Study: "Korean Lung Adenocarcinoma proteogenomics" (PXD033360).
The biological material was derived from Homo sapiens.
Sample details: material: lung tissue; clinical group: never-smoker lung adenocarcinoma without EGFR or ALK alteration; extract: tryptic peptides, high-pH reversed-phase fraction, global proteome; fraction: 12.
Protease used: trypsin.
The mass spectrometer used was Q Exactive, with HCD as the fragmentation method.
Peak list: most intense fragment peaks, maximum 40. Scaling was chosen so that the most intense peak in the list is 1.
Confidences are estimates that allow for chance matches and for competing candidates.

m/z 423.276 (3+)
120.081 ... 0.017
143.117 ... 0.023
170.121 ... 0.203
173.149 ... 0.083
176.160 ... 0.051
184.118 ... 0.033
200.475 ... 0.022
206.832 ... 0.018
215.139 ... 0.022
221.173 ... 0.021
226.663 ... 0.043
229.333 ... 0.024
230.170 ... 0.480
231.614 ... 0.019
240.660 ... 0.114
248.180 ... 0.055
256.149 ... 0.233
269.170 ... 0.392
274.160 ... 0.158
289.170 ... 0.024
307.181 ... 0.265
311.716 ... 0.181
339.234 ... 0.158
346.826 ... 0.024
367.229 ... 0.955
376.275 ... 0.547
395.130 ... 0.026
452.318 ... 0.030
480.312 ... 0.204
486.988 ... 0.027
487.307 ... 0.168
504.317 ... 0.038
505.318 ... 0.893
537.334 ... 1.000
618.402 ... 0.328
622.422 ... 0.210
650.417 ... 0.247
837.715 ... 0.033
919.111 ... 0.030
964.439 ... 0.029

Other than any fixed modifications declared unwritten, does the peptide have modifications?
Yes. Modification list: a TMT 6/10/11-plex tag on the N-terminus and a TMT 6/10/11-plex tag on K7.

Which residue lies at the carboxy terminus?
Lysine, symbol K.

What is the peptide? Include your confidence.
[TMT6plex]-HLGLLEK[TMT6plex]
Reliability: secure, 99%

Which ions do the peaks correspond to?
184.118 is b1(2+), 230.170 is tag ion, 240.660 is b2(2+), 269.170 is b3(2+), 339.234 is a1, 367.229 is b1, 376.275 is y1, 452.318 is a2, 480.312 is b2, 487.307 is y2-H2O, 505.318 is y2, 537.334 is b3, 618.402 is y3, 622.422 is a4, 650.417 is b4

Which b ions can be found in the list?
b1, b2, b3 and b4.

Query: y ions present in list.
y1, y2 and y3.

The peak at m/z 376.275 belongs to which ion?
The m/z 376.275 peak is y1, meaning the last residue (K), charge 1+.

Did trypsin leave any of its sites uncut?
The peptide contains none.